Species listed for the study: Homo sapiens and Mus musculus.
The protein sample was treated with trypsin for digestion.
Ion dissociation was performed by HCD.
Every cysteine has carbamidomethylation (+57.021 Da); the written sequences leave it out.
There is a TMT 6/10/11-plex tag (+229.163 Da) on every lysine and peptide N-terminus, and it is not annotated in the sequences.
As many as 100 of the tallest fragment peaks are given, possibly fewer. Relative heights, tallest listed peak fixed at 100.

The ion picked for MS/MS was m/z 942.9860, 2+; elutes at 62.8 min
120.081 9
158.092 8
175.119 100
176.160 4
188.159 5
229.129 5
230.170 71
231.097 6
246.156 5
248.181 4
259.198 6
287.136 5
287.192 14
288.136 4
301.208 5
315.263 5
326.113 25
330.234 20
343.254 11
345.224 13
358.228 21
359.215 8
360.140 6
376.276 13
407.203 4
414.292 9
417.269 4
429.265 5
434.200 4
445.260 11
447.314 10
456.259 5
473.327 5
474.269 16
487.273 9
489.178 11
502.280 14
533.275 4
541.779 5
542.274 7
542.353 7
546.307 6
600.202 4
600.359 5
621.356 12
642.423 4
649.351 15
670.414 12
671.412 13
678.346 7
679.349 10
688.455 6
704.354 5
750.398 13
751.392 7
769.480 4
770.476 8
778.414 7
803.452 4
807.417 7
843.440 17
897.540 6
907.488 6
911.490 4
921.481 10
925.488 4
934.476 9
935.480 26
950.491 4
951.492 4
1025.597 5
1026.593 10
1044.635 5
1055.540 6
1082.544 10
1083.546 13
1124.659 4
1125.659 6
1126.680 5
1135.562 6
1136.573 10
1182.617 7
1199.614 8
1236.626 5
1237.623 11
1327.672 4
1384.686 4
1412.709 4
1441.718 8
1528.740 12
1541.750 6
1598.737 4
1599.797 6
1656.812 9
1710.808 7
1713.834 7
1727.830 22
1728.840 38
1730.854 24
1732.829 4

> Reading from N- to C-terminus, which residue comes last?
It is arginine (R).

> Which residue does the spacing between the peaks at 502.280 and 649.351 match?
Peak-to-peak difference 147.071; matches phenylalanine (F), residue mass 147.068.

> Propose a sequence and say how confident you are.
GASGFTGQFVTEEVAR
Estimated confidence: confident, 99%
Runners-up: none

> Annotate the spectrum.
m/z 120.081: imm(F)
m/z 158.092: y1-NH3
m/z 175.119: y1
m/z 229.129: y2-NH3
m/z 230.170: cleaved tag
m/z 246.156: y2
m/z 259.198: a1
m/z 287.136: int. TGQ
m/z 287.192: b1
m/z 330.234: a2
m/z 345.224: y3
m/z 358.228: b2
m/z 360.140: int. TEE
m/z 417.269: a3
m/z 434.200: int. FTGQ
m/z 445.260: b3
m/z 456.259: y4-H2O
m/z 474.269: y4
m/z 502.280: b4
m/z 621.356: a5
m/z 649.351: b5
m/z 704.354: y6
m/z 750.398: b6
m/z 807.417: b7
m/z 907.488: a8
m/z 934.476: prec-NH3(2+)
m/z 935.480: b8
m/z 950.491: y8
m/z 951.492: y8+i
m/z 1082.544: b9
m/z 1083.546: b9+i
m/z 1135.562: y10
m/z 1236.626: y11

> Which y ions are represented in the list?
y1, y2, y3, y4, y6, y8, y10 and y11.

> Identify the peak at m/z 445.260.
That's b3 at m/z 445.260, in other words the first 3 residues (GAS), charge 1+.